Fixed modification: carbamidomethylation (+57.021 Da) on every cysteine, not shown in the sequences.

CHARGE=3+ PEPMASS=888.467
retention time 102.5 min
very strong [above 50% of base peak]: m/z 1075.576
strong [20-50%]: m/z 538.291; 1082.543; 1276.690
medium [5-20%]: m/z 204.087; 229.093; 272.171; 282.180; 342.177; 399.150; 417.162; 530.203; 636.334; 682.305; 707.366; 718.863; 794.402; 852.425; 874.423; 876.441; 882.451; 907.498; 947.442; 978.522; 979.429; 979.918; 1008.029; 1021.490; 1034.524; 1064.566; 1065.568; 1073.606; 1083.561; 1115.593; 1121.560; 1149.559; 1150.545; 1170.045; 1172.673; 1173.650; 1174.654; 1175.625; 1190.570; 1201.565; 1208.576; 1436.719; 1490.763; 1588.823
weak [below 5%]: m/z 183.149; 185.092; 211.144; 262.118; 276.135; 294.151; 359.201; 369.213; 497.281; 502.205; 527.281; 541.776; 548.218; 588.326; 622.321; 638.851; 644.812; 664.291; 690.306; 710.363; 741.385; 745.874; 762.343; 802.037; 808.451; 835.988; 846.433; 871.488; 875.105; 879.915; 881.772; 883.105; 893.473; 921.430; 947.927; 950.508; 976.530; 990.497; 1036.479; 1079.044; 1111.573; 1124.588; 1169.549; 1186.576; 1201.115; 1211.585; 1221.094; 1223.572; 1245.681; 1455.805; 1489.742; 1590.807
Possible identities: {"EGETPPAPAALSSPLAVPALSASSLSSR": 0.99}
Chemical formula: C115H191N31O41; Monoisotopic mass: 2662.3814 Da; Protein: Zinc finger protein 692 (ZNF692, Q9BU19); Residues: 239-266; Precursor neutral mass: 2662.379 Da
Annotation: 183.149 -> internal PL-28 | 185.092 -> internal SP | 211.144 -> internal PL | 282.180 -> internal PLA | 369.213 -> internal SPLA | 399.150 -> b(4)-18 | 417.162 -> b(4) | 527.281 -> internal PAALSS | 538.291 -> y(11)^2 | 636.334 -> y(6) | 664.291 -> b(7)-18 | 682.305 -> b(7) | 707.366 -> y(7) | 794.402 -> y(8) | 882.451 -> precursor-18^3 | 907.498 -> y(9) | 921.430 -> b(10) | 978.522 -> y(10) | 1034.524 -> b(11) | 1075.576 -> y(11) | 1115.593 -> y(24)-17^2 | 1121.560 -> b(12) | 1174.654 -> y(12) | 1190.570 -> b(13)-18 | 1208.576 -> b(13) | 1245.681 -> y(13) | 1455.805 -> y(15) | 1489.742 -> b(16) | 1588.823 -> b(17)

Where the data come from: Sample species: Homo sapiens. Conditions of this sample: strain: U2OS; extract: His10-SUMO-2 conjugate purification (denaturing). The protein sample was treated with trypsin for digestion. Precursors were fragmented using HCD.